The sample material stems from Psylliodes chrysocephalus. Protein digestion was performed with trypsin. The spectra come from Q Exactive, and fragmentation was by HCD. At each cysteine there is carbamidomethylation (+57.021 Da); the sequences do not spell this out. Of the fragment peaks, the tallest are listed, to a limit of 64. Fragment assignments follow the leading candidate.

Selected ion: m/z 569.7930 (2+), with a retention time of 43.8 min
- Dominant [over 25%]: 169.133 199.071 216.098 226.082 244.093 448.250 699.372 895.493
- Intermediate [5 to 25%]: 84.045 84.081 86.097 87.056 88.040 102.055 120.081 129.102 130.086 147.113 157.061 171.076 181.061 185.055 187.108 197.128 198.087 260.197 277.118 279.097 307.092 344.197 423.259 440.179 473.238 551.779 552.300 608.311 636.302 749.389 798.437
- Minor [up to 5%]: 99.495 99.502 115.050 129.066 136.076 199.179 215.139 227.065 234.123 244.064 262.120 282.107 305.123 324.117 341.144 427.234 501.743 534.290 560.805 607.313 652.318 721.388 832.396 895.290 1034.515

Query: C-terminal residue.
K = lysine.

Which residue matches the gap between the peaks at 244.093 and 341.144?
A residue mass of 97.053, that of proline (P), matches the observed gap of 97.051.

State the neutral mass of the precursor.
1137.571 Da, the result of (m/z minus 1.00728) times 2.

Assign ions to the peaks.
147.113 -> y1 +K; 260.197 -> y2 +L; 423.259 -> y3 +Y; 552.300 -> y4 +E; 699.372 -> y5 +F; 798.437 -> y6 +V; 895.493 -> y7 +P; 448.250 -> y7++; 244.093 -> b2 +NE; 341.144 -> b3 +P; 129.102 -> y1-H2O; 130.086 -> y1-NH3; 534.290 -> y4-H2O; 226.082 -> b2-H2O; 227.065 -> b2-NH3; 324.117 -> b3-NH3; 87.056 -> a1; 216.098 -> a2; 169.133 -> internal PV-CO; 197.128 -> internal PV; 277.118 -> internal FE; 344.197 -> internal PVF; 440.179 -> internal FEY; 473.238 -> internal EPVF; 636.302 -> internal PVFEY; 749.389 -> internal PVFEYL; 84.045 -> immonium E-H2O; 84.081 -> immonium K-NH3; 86.097 -> immonium L/I; 102.055 -> immonium E; 120.081 -> immonium F; 136.076 -> immonium Y

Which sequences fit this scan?
NEPVFEYLK [99%]

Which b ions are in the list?
b2 and b3.